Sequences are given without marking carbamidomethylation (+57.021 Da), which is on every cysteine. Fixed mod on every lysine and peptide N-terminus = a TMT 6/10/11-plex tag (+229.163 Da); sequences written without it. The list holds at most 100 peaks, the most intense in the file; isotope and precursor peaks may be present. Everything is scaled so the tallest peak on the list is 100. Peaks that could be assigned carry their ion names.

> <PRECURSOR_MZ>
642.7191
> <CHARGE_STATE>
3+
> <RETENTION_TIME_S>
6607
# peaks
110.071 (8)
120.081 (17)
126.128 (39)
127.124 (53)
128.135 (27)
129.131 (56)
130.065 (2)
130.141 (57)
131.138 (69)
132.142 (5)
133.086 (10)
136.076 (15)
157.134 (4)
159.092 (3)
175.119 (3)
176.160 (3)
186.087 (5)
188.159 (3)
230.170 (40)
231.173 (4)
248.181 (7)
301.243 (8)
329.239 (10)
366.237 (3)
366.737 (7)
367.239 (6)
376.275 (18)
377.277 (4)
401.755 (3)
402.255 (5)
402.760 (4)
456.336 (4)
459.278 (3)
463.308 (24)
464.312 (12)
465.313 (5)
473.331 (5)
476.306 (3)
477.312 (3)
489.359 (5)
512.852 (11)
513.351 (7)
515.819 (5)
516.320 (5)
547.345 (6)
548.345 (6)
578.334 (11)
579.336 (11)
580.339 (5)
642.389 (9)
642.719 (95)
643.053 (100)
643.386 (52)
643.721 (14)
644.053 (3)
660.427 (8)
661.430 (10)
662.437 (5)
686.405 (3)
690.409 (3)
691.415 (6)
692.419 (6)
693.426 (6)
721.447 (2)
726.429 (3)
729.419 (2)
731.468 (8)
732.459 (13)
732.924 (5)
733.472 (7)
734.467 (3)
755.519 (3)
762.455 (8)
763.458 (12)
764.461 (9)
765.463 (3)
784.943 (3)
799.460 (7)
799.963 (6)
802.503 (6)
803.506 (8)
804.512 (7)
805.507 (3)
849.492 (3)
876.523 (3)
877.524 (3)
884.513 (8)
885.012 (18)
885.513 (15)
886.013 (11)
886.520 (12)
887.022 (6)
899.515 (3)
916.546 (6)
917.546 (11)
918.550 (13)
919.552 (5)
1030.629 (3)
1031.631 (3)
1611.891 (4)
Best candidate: no reliable match
Neutral mass: 1925.135 Da

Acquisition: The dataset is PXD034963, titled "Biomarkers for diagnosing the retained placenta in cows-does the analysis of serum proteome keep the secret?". Organism of origin: Bos taurus. The study asked whether the serum proteome of dairy cows reveals biomarkers of retained placenta. Serum collected 12-24 h after calving from 9 cows with retained placenta and 6 with physiologic puerperium was compared by TMT-labelled LC-MS/MS, with each run holding five samples plus a pooled internal standard. Sample conditions: material: serum; time: 12-24 h after calving; mixed groups: retained placenta and physiologic puerperium samples plus pooled internal standard. Protein digestion was performed with trypsin. Acquisition was done on Q Exactive.